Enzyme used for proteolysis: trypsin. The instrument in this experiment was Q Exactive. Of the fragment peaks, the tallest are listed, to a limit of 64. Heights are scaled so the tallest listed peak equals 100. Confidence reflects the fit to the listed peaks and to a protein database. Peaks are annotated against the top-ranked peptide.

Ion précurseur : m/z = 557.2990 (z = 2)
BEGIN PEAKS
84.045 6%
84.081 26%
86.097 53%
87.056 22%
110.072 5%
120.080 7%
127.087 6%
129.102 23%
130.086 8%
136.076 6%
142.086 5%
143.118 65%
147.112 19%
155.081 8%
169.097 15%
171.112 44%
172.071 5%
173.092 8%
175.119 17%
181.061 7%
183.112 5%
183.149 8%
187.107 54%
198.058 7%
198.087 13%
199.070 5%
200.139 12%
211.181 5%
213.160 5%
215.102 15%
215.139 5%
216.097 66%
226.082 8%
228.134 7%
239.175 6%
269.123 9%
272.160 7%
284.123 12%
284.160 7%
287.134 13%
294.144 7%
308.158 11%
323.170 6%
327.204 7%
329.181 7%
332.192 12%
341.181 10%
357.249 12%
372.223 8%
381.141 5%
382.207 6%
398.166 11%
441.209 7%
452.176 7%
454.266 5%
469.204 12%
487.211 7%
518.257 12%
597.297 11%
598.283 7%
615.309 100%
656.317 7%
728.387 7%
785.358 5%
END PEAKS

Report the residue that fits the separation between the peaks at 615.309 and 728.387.
The gap equals 113.078 and corresponds to leucine or isoleucine (L/I), which has a residue mass of 113.084.

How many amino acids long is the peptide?
The peptide is 11 residues long.

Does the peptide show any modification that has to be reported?
None.

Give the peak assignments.
y1 147.11
y3 332.19
y5 518.26
y6 615.31
y6²⁺ 308.16
y7 728.39
b2 171.11
b3 272.16
y1-H2O 129.10
y1-NH3 130.09
y2-H2O 200.14
y6-H2O 597.30
y6-NH3 598.28
a2 143.12
int. ATN-H2O 269.12
int. PGE 284.12
int. ATN 287.13
int. TNL 329.18
int. NLPG 382.21
int. PGEN 398.17
int. PGENA 469.20
imm. E-H2O 84.05
imm. K-NH3 84.08
imm. L/I 86.10
imm. N 87.06

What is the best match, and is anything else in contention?
* VATNLPGENAK (confidence 99%)

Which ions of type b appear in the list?
b2 and b3.